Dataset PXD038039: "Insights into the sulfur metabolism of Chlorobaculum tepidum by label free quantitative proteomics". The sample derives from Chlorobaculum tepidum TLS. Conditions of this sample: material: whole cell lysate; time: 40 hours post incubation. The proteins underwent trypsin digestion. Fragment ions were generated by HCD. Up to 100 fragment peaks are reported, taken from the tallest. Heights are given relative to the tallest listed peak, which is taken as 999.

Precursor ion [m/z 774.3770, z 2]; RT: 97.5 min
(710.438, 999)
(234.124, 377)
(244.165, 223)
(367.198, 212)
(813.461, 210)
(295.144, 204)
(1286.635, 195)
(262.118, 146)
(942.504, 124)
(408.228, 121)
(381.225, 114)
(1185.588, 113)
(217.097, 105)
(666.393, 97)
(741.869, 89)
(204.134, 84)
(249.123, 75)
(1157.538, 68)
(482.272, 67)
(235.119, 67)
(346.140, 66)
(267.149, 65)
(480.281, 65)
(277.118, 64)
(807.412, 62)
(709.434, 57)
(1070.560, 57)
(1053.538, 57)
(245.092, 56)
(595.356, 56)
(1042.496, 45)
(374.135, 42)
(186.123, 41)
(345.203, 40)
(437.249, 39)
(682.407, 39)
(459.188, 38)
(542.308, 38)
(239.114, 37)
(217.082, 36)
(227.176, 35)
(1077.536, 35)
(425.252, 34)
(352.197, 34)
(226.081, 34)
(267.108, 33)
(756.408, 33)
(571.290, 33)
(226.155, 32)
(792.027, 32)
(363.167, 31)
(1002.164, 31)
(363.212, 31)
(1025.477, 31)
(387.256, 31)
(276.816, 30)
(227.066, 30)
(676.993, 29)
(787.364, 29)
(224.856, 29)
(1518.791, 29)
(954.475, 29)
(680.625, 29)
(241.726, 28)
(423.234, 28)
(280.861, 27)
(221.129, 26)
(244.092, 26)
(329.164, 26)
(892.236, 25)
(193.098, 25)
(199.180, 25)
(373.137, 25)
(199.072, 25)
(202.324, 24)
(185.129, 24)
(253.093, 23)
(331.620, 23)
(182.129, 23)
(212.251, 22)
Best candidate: NFTDQEFALTHPK [99%]
Chemical formula: C70H102N18O22
Monoisotopic mass: 1546.7416 Da
Mass error: -1.4 ppm
Explained intensity: 37%
Bond coverage: 10 of 12
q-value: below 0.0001
From protein: Carbohydrate isomerase, KpsF/GutQ family (CT0270, Q8KFQ2)
Location: 154-166
Protein's organism: Chlorobaculum tepidum
Order taken from the database: N1-F2, P12-K13
What each peak is:
- y(2)-H2O, 226.16
- a(2), 234.12
- y(2), 244.17
- b(2)-NH3, 245.09
- b(2), 262.12
- b(3)-NH3, 346.14
- internal LTH, 352.20
- b(3), 363.17
- y(3)-H2O, 363.21
- internal DQE, 373.14
- y(3), 381.23
- internal ALTH, 423.23
- y(4), 482.27
- y(5), 595.36
- y(6), 666.39
- y(7), 813.46
- y(8), 942.50
- y(9)-NH3, 1053.54
- y(9), 1070.56
- y(10), 1185.59
- y(11), 1286.64